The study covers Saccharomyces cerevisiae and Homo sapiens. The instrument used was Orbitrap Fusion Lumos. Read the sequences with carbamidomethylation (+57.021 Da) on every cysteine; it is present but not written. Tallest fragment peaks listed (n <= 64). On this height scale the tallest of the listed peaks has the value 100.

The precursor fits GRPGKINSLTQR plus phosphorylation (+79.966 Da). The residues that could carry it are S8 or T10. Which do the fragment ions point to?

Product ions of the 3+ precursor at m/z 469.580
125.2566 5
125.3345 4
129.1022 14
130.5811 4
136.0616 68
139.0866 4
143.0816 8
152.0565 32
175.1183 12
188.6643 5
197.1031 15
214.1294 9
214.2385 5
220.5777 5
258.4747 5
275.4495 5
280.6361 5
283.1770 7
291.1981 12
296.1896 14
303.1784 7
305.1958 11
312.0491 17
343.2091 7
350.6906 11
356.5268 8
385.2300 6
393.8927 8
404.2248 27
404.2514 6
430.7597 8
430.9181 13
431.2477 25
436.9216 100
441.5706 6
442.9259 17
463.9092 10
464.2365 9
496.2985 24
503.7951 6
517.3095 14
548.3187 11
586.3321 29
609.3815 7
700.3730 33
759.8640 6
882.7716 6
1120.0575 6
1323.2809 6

The modification is located at S8, i.e. GRPGKINS[Phospho]LTQR. Fits S8, not T10: y3 at 404.2248 and y4 at 517.3095.

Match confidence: 99%
Peak labels: {"y1 +R": 175.1183, "y2 +Q": 303.1784, "y3 +T": 404.2248, "y4 +L": 517.3095, "b2 +GR": 214.1294, "b5 +PGK": 496.2985, "b6 +I": 609.3815, "b6++": 305.1958, "y5-H3PO4": 586.3321, "y6-H3PO4": 700.3730, "y6-H3PO4++": 350.6906, "y10-H3PO4++": 548.3187, "b2-NH3": 197.1031, "b6-H2O++": 296.1896, "b10-H3PO4++": 503.7951, "parent-H3PO4+++": 436.9216, "parent-NH3+++": 463.9092, "PGK internal": 283.1770, "parent-NH3+++ M+1": 464.2365}